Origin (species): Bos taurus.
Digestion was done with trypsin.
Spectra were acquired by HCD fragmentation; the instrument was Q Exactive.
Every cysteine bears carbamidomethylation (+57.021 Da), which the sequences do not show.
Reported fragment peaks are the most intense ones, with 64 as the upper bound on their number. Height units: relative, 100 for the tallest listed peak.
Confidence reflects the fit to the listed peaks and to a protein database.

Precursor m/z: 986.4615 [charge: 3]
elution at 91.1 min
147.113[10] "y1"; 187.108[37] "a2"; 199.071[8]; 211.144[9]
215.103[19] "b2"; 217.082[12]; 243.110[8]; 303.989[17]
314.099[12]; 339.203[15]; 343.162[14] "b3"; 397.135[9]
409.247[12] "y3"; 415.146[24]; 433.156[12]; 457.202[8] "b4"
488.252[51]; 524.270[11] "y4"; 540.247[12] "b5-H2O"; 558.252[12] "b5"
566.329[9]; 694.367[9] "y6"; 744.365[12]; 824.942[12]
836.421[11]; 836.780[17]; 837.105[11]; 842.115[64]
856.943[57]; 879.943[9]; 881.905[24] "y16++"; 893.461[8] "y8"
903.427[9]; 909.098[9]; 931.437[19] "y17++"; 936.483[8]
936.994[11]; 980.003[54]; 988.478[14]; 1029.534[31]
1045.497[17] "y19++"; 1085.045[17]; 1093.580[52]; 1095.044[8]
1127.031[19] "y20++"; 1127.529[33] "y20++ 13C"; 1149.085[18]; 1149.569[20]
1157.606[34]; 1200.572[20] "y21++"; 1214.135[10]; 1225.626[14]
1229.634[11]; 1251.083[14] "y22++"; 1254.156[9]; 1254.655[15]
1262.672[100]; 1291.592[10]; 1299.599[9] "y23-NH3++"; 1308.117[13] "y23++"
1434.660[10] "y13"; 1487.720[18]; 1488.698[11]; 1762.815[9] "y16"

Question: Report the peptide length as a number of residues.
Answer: Length: 26 residues.

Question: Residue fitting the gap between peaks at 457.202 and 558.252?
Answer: Gap of 101.050 observed, consistent with residue mass 101.048 for threonine (T).

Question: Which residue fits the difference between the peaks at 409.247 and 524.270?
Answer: Gap of 115.023 observed, consistent with residue mass 115.027 for aspartate (D).

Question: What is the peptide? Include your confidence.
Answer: DVQNTFYDIVAEQGAM[+15.9949]EHAQAVDYVK (confident, 99%)